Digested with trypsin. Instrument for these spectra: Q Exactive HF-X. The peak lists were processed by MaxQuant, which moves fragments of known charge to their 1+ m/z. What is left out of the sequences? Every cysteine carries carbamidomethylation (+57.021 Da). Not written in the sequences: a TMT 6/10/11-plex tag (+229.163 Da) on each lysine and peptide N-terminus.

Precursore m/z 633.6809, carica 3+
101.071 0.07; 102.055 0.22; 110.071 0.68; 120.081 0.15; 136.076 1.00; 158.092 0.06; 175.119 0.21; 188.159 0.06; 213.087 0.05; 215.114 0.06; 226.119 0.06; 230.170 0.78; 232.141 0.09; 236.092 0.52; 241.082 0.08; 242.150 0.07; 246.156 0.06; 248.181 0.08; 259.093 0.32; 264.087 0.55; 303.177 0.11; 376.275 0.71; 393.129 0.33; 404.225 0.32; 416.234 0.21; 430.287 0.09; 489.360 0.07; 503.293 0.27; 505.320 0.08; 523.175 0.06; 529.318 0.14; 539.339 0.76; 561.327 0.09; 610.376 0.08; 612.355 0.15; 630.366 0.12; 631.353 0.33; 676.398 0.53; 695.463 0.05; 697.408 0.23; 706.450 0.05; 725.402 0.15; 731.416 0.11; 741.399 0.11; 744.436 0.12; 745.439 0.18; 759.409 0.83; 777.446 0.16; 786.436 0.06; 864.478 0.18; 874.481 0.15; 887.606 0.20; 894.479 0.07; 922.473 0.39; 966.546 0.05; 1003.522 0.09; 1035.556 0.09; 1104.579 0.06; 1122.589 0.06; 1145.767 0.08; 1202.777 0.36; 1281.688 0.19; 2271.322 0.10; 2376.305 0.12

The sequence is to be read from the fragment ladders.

The uncharged mass of the precursor at m/z 633.6809 (3+) is 1898.021 Da.

y series, C-terminal end first, starting from the mass of water plus a proton (19.018):
y1 376.275: +357.257 = K(+229.16)
y2 539.339: +163.064 = Y
y3 676.398: +137.059 = H
y4 777.446: +101.048 = T
y5 864.478: +87.032 = S
The last y ion falls 1034.55 short of MH+, which corresponds to a gap (residues unknown)

Beginning at a proton (1.007), read the b ions from the N-terminus:
b 416.234: +415.227 = a gap that could be W, or A + D, or E + G, after taking off the terminal +229.16
b 529.318: +113.084 = L/I
b 630.366: +101.048 = T
b 759.409: +129.043 = E
b 922.473: +163.064 = Y
b 1035.556: +113.083 = L/I
b 1122.589: +87.033 = S

Partial sequence: [415.227]LTEYLSTHYK. L = Leu or Ile.

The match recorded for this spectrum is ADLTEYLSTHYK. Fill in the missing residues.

[+229.1629]-AD accounts for the 415.227 gap (calc. 415.227).
The peptide's calculated mass is 1898.019 Da.

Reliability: 99%
Identified fragments: 376.275 (y1 +K), 539.339 (y2 +Y), 676.398 (y3 +H), 777.446 (y4 +T), 864.478 (y5 +S), 416.234 (b2 +AD), 529.318 (b3 +L), 630.366 (b4 +T), 759.409 (b5 +E), 922.473 (b6 +Y), 1035.556 (b7 +L), 1122.589 (b8 +S), 612.355 (b4-H2O), 741.399 (b5-H2O), 1104.579 (b8-H2O), 731.416 (a5), 894.479 (a6), 102.055 (immonium E), 110.071 (immonium H), 136.076 (immonium Y), 230.170 (whole tag)